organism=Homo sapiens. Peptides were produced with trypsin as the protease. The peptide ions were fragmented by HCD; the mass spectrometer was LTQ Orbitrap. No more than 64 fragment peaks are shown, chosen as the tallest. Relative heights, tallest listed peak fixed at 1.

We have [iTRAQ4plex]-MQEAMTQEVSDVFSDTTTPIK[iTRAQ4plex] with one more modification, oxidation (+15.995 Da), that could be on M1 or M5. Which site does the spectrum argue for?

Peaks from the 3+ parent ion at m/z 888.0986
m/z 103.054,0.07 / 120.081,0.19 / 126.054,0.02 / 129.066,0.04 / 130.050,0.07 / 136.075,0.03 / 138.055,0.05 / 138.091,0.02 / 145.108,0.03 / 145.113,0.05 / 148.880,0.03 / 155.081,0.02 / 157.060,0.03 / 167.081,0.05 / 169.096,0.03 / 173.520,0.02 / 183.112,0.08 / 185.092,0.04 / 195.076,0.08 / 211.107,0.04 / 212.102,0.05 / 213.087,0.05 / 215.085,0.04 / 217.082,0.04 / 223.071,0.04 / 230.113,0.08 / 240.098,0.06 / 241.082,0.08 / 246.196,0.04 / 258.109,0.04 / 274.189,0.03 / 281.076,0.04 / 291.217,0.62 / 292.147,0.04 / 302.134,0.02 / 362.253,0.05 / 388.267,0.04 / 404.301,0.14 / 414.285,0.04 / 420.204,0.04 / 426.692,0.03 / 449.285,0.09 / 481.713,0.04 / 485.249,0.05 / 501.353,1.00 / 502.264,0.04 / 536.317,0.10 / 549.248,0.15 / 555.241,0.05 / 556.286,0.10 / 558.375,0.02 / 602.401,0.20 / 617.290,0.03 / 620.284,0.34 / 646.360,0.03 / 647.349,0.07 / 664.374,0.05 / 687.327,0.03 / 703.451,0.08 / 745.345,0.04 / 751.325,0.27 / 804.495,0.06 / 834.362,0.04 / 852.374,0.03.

M1, not M5, is consistent with b1 at 292.147, b3 at 549.248 and b4 at 620.284. [iTRAQ4plex]-M[Oxidation]QEAMTQEVSDVFSDTTTPIK[iTRAQ4plex], with M1 as the site.

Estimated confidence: 99%
Assigned peaks:
imm(F) 120.081
internal TQ-H2O 212.102
internal DT 217.082
internal TQ 230.113
internal QE-H2O 240.098
internal QE 258.109
y1-NH3 274.189
y1 291.217
b1 292.147
internal VSD 302.134
y2 404.301
b2 420.204
b3-CH4SO 485.249
y3 501.353
b3 549.248
b4-CH4SO 556.286
y4 602.401
b4 620.284
b5-CH4SO 687.327
y5 703.451
b5 751.325
y6 804.495
b6-H2O 834.362
b6 852.374